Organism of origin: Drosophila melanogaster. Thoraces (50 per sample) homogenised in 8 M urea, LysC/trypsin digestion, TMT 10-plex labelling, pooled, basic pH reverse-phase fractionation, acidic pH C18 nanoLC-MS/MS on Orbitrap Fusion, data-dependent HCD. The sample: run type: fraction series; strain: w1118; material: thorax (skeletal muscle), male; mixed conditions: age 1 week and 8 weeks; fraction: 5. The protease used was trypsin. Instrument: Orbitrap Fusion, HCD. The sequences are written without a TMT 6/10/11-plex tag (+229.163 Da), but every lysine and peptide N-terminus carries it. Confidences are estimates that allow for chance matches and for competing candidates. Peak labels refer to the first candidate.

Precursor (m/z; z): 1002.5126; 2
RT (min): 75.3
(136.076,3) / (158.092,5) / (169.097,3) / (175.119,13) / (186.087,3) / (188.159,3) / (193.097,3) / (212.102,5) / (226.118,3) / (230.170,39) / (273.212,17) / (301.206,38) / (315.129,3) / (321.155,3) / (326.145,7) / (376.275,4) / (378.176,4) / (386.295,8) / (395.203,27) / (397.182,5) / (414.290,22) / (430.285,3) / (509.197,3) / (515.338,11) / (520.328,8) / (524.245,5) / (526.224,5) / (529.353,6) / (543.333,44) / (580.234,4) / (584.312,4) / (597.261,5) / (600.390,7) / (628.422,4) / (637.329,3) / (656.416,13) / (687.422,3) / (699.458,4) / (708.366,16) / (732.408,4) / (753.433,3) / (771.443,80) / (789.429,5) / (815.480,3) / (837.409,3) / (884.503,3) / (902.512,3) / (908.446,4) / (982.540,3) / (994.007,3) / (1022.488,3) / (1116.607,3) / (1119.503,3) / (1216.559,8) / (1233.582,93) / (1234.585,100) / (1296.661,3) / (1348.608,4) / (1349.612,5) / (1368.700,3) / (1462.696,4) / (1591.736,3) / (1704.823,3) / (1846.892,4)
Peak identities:
- y1 +R, 175.119
- y3 +GY, 395.203
- y4 +E, 524.245
- y5 +I, 637.329
- y6 +A, 708.366
- y7 +E, 837.409
- y8 +A, 908.446
- y9 +N, 1022.488
- y11 +PN, 1233.582
- y12 +D, 1348.608
- b1 +A, 301.206
- b2 +L, 414.290
- b3 +E, 543.333
- b4 +L, 656.416
- b5 +D, 771.443
- b7 +PN, 982.540
- b10 +NAE, 1296.661
- y1-NH3, 158.092
- y2-NH3, 321.155
- y3-NH3, 378.176
- y10-NH3, 1119.503
- y11-NH3, 1216.559
- b5-H2O, 753.433
- a1, 273.212
- a2, 386.295
- a3, 515.338
- a4, 628.422
- parent-NH3²⁺, 994.007
- internal NA, 186.087
- internal PN, 212.102
- internal NAE, 315.129
- internal PNN, 326.145
- internal PNNA, 397.182
- internal PNNAE, 526.224
- internal PNNAEA, 597.261
- immonium Y, 136.076
- tag ion, 230.170
- y11 iso1, 1234.585
- y12 iso1, 1349.612
Call: ALELDPNNAEAIEGYR [99%]
PTMs: only the fixed ones
Formula: C84[13C]4H139N22[15N]O30
Theoretical neutral mass: 2003.0163 Da
Backbone bonds with an ion: 13 of 15
Protein match: Stress-induced-phosphoprotein 1 (Stip1, Q9VPN5)
Protein positions: 404-419
Observed mass: 2003.011 Da